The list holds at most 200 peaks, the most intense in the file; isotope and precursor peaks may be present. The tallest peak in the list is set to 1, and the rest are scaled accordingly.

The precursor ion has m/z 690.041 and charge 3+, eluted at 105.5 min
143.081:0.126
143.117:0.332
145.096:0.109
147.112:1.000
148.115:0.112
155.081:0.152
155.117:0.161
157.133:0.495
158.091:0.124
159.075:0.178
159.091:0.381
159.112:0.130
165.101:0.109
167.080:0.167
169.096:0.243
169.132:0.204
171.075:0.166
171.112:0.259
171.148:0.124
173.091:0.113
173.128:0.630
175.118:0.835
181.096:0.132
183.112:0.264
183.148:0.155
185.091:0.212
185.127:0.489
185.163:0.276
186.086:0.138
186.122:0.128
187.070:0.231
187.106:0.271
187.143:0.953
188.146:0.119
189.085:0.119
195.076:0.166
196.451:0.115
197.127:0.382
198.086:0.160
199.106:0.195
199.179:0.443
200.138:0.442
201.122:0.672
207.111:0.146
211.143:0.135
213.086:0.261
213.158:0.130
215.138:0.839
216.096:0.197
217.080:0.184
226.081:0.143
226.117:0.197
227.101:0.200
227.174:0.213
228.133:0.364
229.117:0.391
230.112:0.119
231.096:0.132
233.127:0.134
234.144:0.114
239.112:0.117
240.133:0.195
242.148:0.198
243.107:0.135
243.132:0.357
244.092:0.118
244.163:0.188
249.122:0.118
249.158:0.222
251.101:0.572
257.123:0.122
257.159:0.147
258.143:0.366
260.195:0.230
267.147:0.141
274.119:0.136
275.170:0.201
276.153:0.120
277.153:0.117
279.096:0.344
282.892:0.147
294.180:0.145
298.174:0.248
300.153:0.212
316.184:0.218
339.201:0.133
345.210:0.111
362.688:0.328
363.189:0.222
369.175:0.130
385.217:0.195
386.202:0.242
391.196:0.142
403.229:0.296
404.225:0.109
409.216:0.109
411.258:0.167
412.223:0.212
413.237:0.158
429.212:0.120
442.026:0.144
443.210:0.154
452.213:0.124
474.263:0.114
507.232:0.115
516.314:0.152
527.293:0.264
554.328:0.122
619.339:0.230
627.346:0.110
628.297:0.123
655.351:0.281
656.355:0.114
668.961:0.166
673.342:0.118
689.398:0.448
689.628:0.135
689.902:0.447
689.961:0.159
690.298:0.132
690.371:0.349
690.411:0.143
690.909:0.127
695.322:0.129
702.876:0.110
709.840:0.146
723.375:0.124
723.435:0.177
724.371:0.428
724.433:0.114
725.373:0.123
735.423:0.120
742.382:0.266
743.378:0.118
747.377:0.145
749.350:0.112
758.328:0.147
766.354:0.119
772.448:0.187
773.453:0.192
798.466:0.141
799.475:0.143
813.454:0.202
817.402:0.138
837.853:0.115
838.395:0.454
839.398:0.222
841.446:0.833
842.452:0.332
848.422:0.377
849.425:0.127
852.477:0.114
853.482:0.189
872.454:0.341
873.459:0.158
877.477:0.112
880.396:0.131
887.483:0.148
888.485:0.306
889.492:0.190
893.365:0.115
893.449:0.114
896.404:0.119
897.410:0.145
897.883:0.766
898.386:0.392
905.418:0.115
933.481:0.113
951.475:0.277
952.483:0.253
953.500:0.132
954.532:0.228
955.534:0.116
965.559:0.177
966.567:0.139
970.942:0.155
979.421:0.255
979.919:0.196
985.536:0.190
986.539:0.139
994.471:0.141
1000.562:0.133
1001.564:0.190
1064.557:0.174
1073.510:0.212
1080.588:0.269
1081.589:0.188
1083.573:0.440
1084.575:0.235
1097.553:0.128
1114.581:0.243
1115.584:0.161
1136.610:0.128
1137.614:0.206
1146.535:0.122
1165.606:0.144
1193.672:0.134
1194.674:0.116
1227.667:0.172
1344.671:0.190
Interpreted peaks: {"147.112": "y1+ +K", "275.170": "y2+ +Q", "403.229": "y3+ +Q", "516.314": "y4+ +I", "872.454": "y7+ +NNQ", "985.536": "y8+ +L", "1114.581": "y9+ +E", "1227.667": "y10+ +I", "527.293": "b5+", "655.351": "b6+ +Q", "742.382": "b7+ +S", "841.446": "b8+ +V", "954.532": "b9+ +I", "1083.573": "b10+ +E", "257.159": "y2-H2O+", "258.143": "y2-NH3+", "385.217": "y3-H2O+", "386.202": "y3-NH3+", "627.346": "y5-NH3+", "1097.553": "y9-NH3+", "724.371": "b7-H2O+", "362.688": "b7-H2O++", "412.223": "b8-H2O++", "813.454": "a8+", "300.153": "int. GEL", "148.115": "y1+ isotope", "363.189": "b7-H2O++ isotope", "656.355": "b6+ isotope", "725.373": "b7-H2O+ isotope", "743.378": "b7+ isotope", "842.452": "b8+ isotope", "873.459": "y7+ isotope", "955.534": "b9+ isotope", "986.539": "y8+ isotope", "1084.575": "b10+ isotope", "1115.584": "y9+ isotope"}
Proposed sequence: RGELAQSVIELNNQIQQK (firm)
Modifications: none | Chemical formula: C87H150N28O30 | Backbone bonds with an ion: 11 of 17 | Organism: Sparus aurata

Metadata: Sample from Sparus aurata. Recorded for this sample: material: skin mucus; treatment: hypoxia. The peptides come from proteins digested with trypsin. Instrument of acquisition: Q Exactive.